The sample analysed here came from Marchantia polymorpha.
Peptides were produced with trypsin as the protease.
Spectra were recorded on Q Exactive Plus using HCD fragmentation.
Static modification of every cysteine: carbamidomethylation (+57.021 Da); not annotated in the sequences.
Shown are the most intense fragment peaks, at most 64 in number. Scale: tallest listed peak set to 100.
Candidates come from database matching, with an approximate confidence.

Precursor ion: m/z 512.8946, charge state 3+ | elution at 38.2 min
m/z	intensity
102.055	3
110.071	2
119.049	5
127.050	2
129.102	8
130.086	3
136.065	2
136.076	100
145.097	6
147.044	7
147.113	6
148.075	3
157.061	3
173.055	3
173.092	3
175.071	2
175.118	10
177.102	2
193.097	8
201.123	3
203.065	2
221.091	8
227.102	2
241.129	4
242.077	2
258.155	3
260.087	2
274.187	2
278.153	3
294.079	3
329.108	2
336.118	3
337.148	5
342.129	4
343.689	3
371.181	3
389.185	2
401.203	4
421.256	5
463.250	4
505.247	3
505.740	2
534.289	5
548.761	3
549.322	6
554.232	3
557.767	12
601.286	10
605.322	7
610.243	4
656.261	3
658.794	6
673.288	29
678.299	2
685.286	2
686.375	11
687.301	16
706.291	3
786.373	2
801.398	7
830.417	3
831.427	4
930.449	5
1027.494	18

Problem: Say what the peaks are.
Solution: 175.118 y(1)+ +R | 274.187 y(2)+ +V | 421.256 y(3)+ +F | 549.322 y(4)+ +Q | 686.375 y(5)+ +H | 343.689 y(5)++ | 801.398 y(6)+ +D | 401.203 y(6)++ | 930.449 y(7)+ +E | 1027.494 y(8)+ +P | 557.767 y(9)++ +S | 601.286 y(10)++ +S | 658.794 y(11)++ +D | 687.301 y(12)++ +G | 221.091 b(2)+ +YG | 336.118 b(3)+ +D | 505.247 y(8)-H2O++ | 505.740 y(8)-NH3++ | 548.761 y(9)-H2O++ | 678.299 y(12)-H2O++ | 193.097 a(2)+ | 157.061 internal-SS-H2O | 173.055 internal-GD | 175.071 internal-SS | 203.065 internal-DS | 227.102 internal-PE | 242.077 internal-GDS-H2O | 260.087 internal-GDS | 342.129 internal-PED | 102.055 Imm-E | 110.071 Imm-H | 136.076 Imm-Y

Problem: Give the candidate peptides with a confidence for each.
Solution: YGDSSPEDHQFVR (99%)